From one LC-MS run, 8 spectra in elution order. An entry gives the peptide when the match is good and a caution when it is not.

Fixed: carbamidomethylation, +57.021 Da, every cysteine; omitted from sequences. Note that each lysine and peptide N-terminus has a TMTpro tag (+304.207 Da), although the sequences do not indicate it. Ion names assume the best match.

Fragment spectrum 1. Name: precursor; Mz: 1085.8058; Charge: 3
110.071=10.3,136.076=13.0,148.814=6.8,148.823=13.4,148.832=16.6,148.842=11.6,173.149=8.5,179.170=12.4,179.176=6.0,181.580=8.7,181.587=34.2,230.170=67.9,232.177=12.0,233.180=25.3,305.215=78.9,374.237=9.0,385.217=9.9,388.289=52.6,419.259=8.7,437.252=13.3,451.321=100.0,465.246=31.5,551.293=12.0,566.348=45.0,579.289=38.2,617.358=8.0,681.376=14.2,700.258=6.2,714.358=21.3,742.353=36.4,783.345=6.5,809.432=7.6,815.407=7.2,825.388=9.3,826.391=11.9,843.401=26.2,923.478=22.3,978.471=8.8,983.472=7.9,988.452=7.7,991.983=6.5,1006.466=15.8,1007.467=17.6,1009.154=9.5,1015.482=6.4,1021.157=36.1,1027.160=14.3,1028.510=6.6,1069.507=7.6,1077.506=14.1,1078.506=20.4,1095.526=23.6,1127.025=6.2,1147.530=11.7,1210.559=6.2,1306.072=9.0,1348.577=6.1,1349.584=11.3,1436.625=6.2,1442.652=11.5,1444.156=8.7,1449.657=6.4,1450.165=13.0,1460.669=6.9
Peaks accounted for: 451.32 [y1] | 566.35 [y2] | 681.38 [y3] | 809.43 [y4] | 923.48 [y5] | 1095.53 [y7] | 1210.56 [y8] | 465.25 [b1] | 579.29 [b2] | 742.35 [b3] | 843.40 [b4] | 1006.47 [b5] | 1077.51 [b6] | 1078.51 [y7-NH3] | 825.39 [b4-H2O] | 988.45 [b5-H2O] | 1348.58 [b9-H3PO4] | 437.25 [a1] | 551.29 [a2] | 714.36 [a3] | 815.41 [a4] | 978.47 [a5] | 136.08 [imm. Y] | 305.22 [whole tag] | 1007.47 [b5 M+1]
Call: CNYTYAS(ph)SDS(ph)KDGDNQDDK
Confidence: possible
Runners-up: CNYTYASS(ph)DS(ph)KDGDNQDDK [possible]; CNYTYAS(ph)S(ph)DSKDGDNQDDK [unlikely]
Localization is not certain.
Neutral mass: 3254.396 Da

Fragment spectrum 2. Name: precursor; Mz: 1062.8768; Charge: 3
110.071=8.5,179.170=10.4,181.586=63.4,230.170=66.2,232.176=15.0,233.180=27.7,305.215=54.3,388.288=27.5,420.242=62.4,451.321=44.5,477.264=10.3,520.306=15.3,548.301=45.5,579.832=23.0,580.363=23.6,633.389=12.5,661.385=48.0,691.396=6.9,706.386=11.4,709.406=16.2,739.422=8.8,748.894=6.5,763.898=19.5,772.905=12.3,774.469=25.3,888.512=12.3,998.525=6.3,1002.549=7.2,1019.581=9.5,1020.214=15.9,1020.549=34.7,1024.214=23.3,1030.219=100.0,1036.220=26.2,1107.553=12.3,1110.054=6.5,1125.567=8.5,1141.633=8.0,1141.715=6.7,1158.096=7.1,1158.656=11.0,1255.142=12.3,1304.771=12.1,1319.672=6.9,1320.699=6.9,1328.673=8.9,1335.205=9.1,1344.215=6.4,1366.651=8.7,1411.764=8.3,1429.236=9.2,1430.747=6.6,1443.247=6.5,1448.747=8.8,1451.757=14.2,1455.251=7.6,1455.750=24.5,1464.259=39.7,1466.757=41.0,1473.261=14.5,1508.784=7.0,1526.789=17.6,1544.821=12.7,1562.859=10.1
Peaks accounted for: 451.32 [y1] | 580.36 [y2] | 709.41 [y3] | 1141.72 [y4] | 1304.77 [y5] | 1562.86 [y7] | 420.24 [b1] | 477.26 [b2] | 548.30 [b3] | 661.39 [b4] | 774.47 [b5] | 888.51 [b6] | 1002.55 [b7] | 1158.66 [b8] | 579.83 [b8^2+] | 691.40 [y3-H2O] | 1158.10 [y14-H3PO4^2+] | 1335.21 [y18-H3PO4^2+] | 1141.63 [b8-NH3] | 1411.76 [b11-H3PO4] | 706.39 [b11-H3PO4^2+] | 1526.79 [b12-H3PO4] | 763.90 [b12-H3PO4^2+] | 1255.14 [b17-H3PO4^2+] | 1319.67 [b18-H3PO4^2+] | 520.31 [a3] | 633.39 [a4] | 1030.22 [precursor-H3PO4^3+] | 305.22 [whole tag]
Call: DGAIINNRPSS(ph)DEEYKEEK
Confidence: likely
Runners-up: DGAIINNRPS(ph)SDEEYKEEK [unlikely]
Localization is not certain.
Neutral mass: 3185.609 Da

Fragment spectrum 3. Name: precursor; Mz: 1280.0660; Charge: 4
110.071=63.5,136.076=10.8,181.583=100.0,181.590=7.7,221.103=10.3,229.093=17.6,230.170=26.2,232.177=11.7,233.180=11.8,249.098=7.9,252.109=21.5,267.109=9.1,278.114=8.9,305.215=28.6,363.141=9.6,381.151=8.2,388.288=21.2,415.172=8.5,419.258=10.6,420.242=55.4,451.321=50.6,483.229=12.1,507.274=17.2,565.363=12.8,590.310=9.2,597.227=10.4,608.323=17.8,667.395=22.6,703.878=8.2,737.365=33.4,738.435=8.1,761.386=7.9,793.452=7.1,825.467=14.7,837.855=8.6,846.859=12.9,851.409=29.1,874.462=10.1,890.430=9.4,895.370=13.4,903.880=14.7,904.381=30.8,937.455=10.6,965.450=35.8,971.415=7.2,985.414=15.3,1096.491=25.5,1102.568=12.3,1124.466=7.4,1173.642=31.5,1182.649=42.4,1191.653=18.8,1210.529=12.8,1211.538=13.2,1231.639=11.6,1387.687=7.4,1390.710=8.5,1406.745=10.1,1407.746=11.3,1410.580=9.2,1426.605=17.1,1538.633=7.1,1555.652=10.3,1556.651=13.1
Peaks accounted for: 451.32 [y1] | 565.36 [y2] | 793.45 [y4] | 1406.75 [y9] | 703.88 [y9^2+] | 874.46 [y12^2+] | 420.24 [b1] | 507.27 [b2] | 608.32 [b3] | 737.37 [b4] | 851.41 [b5] | 965.45 [b6] | 1096.49 [b7] | 1210.53 [b8] | 1426.61 [b10] | 1555.65 [b11] | 846.86 [b12^2+] | 903.88 [b13^2+] | 985.41 [b14^2+] | 590.31 [b3-H2O] | 1538.63 [b11-NH3] | 837.86 [b12-H2O^2+] | 895.37 [b13-NH3^2+] | 937.46 [a6] | 229.09 [internal NN] | 249.10 [internal EH-H2O] | 252.11 [internal HN] | 267.11 [internal EH] | 278.11 [internal NY] | 363.14 [internal EHN-H2O] | 381.15 [internal EHN] | 415.17 [internal HNY] | 110.07 [imm. H] | 136.08 [imm. Y] | 305.22 [whole tag] | 904.38 [b13^2+ M+1] | 1211.54 [b8 M+1] | 1407.75 [y9 M+1] | 1556.65 [b11 M+1]
Call: DSTENNMNTDEHNYYNNGNIS(ph)SNDLENNIQTNNRNNNK
Confidence: possible
Runners-up: DSTENNMNTDEHNYYNNGNISS(ph)NDLENNIQTNNRNNNK [possible]
Localization is not certain.
Neutral mass: 5116.235 Da

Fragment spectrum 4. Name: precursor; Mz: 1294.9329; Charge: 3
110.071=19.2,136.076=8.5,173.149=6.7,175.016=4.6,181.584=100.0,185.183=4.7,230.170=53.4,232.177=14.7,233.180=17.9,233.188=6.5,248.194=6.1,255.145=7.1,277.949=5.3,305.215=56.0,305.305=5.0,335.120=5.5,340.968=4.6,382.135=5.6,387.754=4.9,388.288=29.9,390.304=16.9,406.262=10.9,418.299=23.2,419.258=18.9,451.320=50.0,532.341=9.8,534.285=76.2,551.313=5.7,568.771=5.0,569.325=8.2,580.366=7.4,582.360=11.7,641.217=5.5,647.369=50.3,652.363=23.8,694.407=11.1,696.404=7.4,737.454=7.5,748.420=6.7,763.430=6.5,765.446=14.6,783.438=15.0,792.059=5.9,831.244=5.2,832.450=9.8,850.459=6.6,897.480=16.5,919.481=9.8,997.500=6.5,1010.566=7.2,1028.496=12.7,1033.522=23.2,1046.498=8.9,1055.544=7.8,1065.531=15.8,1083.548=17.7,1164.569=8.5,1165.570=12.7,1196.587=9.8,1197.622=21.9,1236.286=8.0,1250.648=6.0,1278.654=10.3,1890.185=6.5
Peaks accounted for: 451.32 [y1] | 582.36 [y2] | 696.40 [y3] | 783.44 [y4] | 897.48 [y5] | 1010.57 [y6] | 419.26 [b1] | 534.29 [b2] | 647.37 [b3] | 748.42 [b4] | 382.14 [internal ITS(ph)] | 110.07 [imm. H] | 136.08 [imm. Y] | 305.22 [whole tag]
Call: NDITS(ph)NDIHS(ph)QKDDNEDYINSNMK
Confidence: possible
Runners-up: NDITS(ph)NDIHSQKDDNEDY(ph)INSNMK [unlikely]
Localization is not certain.
Neutral mass: 3881.777 Da

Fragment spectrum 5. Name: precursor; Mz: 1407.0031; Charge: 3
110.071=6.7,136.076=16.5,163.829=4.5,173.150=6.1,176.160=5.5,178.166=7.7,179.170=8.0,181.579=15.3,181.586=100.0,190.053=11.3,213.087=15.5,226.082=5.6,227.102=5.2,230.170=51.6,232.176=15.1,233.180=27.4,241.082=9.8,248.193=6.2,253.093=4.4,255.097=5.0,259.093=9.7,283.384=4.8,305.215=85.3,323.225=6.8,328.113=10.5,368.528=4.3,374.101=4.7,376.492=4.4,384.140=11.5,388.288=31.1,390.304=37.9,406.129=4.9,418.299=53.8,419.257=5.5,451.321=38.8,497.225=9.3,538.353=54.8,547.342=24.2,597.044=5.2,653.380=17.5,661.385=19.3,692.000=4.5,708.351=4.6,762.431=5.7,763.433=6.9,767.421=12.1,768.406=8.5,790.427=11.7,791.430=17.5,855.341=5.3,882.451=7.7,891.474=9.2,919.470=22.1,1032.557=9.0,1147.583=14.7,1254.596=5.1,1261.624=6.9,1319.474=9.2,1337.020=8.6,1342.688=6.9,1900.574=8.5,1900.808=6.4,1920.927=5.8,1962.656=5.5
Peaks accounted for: 451.32 [y1] | 538.35 [y2] | 653.38 [y3] | 767.42 [y4] | 882.45 [y5] | 418.30 [b1] | 547.34 [b2] | 661.39 [b3] | 790.43 [b4] | 919.47 [b5] | 1032.56 [b6] | 1342.69 [b9-NH3] | 390.30 [a1] | 762.43 [a4] | 891.47 [a5] | 136.08 [imm. Y] | 305.22 [whole tag]
Call: IENEELNNVES(ph)DKYKS(ph)ENEDNDSK
Confidence: likely
Runners-up: IENEELNNVES(ph)DKY(ph)KSENEDNDSK [unlikely]; IENEELNNVESDKY(ph)KS(ph)ENEDNDSK [unlikely]
Localization is not certain.
Neutral mass: 4217.987 Da

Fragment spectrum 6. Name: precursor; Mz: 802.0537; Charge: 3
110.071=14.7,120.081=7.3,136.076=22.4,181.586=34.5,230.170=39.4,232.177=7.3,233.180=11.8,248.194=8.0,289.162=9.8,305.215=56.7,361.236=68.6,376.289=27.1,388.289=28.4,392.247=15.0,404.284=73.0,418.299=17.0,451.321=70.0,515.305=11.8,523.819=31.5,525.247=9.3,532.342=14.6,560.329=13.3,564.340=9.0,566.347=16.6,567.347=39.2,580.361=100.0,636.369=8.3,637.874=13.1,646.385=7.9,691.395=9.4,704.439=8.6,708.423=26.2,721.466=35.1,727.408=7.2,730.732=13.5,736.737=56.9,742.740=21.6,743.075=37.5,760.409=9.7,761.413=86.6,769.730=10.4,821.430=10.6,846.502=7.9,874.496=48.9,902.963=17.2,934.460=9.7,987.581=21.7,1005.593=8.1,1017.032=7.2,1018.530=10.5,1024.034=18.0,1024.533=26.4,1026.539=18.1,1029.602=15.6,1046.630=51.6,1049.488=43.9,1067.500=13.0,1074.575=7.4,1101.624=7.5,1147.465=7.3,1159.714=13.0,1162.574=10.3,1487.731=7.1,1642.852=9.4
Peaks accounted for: 451.32 [y1] | 721.47 [y3] | 361.24 [y3^2+] | 1046.63 [y6] | 523.82 [y6^2+] | 1159.71 [y7] | 580.36 [y7^2+] | 637.87 [y8^2+] | 404.28 [b1] | 567.35 [b2] | 704.44 [y3-NH3] | 1029.60 [y6-NH3] | 515.31 [y6-NH3^2+] | 636.37 [b3-H3PO4] | 1147.47 [b7-H3PO4] | 376.29 [a1] | 136.08 [imm. Y] | 305.22 [whole tag]
Call: VYS(ph)S(ph)NDDIPLDNRK
Confidence: confident
PTMs: phosphorylation on S3 and phosphorylation on S4
Molecular formula: C85[13C]14H162N22[15N]4O38P2
Theoretical neutral mass: 2403.1370 Da
Explained intensity: 44%
Cleavages seen: 7 of 13
Neutral mass: 2403.139 Da

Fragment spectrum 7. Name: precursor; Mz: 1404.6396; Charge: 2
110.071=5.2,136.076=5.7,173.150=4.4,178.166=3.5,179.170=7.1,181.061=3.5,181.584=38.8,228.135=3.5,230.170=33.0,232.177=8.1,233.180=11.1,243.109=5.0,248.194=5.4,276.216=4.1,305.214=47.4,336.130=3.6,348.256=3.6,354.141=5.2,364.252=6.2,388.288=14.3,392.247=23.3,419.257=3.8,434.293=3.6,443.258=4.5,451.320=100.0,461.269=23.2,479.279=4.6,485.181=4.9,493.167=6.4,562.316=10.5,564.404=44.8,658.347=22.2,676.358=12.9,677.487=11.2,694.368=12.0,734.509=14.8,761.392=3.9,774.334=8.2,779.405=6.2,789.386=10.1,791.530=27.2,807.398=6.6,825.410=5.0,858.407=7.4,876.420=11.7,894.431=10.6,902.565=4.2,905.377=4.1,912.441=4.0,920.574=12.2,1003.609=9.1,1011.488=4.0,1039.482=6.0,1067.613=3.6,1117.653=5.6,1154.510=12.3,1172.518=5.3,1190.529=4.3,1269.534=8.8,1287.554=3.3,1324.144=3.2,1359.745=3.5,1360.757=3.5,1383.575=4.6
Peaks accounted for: 451.32 [y1] | 564.40 [y2] | 677.49 [y3] | 734.51 [y4] | 791.53 [y5] | 920.57 [y6] | 1067.61 [y7] | 392.25 [b1] | 479.28 [b2] | 774.33 [b4] | 905.38 [b5] | 434.29 [y1-NH3] | 902.57 [y6-H2O] | 1003.61 [y7-CH4SO] | 1117.65 [y8-CH4SO] | 461.27 [b2-H2O] | 562.32 [b3-H3PO4] | 676.36 [b4-H3PO4] | 807.40 [b5-H3PO4] | 894.43 [b6-H3PO4] | 1172.52 [b8-H3PO4] | 1287.55 [b9-H3PO4] | 364.25 [a1] | 228.14 [internal GGL] | 243.11 [internal NQ] | 136.08 [imm. Y] | 305.21 [whole tag]
Call: SST(ph)NMSYDDNQNM(ox)EGGLLK
Confidence: possible
Runners-up: SSTNMS(ph)YDDNQNM(ox)EGGLLK [unlikely]; SS(ph)TNMSYDDNQNM(ox)EGGLLK [unlikely]
Localization is not certain.
Neutral mass: 2807.265 Da

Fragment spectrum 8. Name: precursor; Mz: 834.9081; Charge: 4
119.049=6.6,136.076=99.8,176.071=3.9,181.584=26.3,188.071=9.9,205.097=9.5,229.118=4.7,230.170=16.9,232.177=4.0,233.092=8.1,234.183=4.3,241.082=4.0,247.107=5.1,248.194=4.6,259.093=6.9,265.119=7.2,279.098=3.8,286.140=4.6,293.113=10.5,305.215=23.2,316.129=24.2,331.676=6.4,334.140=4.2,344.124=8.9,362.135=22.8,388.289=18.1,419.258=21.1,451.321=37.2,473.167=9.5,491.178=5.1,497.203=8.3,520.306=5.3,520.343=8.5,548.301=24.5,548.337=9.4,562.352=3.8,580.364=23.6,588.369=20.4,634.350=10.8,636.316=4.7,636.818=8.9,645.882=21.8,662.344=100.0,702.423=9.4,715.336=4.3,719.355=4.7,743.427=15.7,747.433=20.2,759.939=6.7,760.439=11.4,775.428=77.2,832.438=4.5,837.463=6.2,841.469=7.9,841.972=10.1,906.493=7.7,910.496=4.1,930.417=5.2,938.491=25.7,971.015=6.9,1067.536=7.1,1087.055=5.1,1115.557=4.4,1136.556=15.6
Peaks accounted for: 451.32 [y1] | 580.36 [y2] | 743.43 [y3] | 588.37 [y4^2+] | 645.88 [y5^2+] | 702.42 [y6^2+] | 759.94 [y7^2+] | 841.47 [y8^2+] | 419.26 [b1] | 548.30 [b2] | 662.34 [b3] | 775.43 [b4] | 938.49 [b5] | 1067.54 [b6] | 562.35 [y2-H2O] | 1136.56 [b7-H3PO4] | 520.31 [a2] | 634.35 [a3] | 747.43 [a4] | 910.50 [a5] | 229.12 [internal DI] | 241.08 [internal EE-H2O] | 259.09 [internal EE] | 265.12 [internal YE-CO] | 279.10 [internal YD] | 293.11 [internal YE] | 520.34 [internal DK-CO] | 548.34 [internal DK] | 136.08 [imm. Y] | 305.22 [whole tag] | 760.44 [y7^2+ M+1] | 841.97 [y8^2+ M+1]
Call: NENIYES(ph)YEEYDIDKYEK
Confidence: probable
Runners-up: NENIYESY(ph)EEYDIDKYEK [unlikely]
Localization is not certain.
PTMs: phosphorylation on S7
Molecular formula: C128[13C]21H222N25[15N]6O52P
Theoretical neutral mass: 3335.5944 Da
Explained intensity: 71%
Cleavages seen: 14 of 17
Neutral mass: 3335.603 Da

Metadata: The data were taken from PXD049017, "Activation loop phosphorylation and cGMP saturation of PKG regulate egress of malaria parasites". Taxon: Plasmodium falciparum 3D7. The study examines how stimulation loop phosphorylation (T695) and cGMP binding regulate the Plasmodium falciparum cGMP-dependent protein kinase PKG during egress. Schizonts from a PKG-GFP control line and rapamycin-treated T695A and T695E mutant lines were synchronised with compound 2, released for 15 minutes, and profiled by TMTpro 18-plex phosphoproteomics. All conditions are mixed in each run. Conditions of this sample: strain: 3D7; material: schizonts; treatment: compound 2 for 2 h then washout for 15 min; extract: phosphopeptides (SMOAC TiO2 and Fe-NTA), high pH reversed-phase fraction; tmt mix: PKG-GFP control, pkg T695A and pkg T695E lines (rapamycin treated), 3 biological x 2 technical replicates; fraction: 4. The proteins underwent trypsin digestion. Instrument: Orbitrap Eclipse (fragmentation by HCD).